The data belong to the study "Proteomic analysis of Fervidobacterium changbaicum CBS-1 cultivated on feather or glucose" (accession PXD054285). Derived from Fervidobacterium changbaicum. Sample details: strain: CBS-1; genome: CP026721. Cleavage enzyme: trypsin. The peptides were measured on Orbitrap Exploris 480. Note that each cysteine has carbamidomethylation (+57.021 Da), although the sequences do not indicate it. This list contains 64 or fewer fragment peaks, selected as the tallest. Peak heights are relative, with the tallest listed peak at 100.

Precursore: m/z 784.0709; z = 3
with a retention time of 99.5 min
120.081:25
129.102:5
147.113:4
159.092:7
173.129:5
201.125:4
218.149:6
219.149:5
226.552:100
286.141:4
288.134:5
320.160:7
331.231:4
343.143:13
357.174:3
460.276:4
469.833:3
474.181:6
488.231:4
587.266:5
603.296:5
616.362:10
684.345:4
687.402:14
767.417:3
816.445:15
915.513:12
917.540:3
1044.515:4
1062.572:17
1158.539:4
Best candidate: FATWPVPMNMLFVEAGVEIAK (prob. 99%)
Modified residues: none; Chemical formula: C111H168N24O28S2; Calculated mass: 2349.1901 Da; Error: +0.3 ppm; Explained intensity: 59%; Cleavages seen: 11 of 20; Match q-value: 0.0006; Order not shown by the fragments: F1-T3, W4-P5, V6-L11, G16-V17
Explained peaks:
ion	m/z
y1	147.11
y2	218.15
y3	331.23
y4	460.28
y6	616.36
y7	687.40
y8	816.45
y9	915.51
y10	1062.57
b3	320.16
b5	603.30
y1-H2O	129.10
y2-NH3	201.13
b4-H2O	488.23
b6-H2O	684.35
int. GVE	286.14
int. TW	288.13
int. PMN	343.14
int. VEAG	357.17
int. PMNM	474.18
int. PMNML	587.27
imm F	120.08
imm W	159.09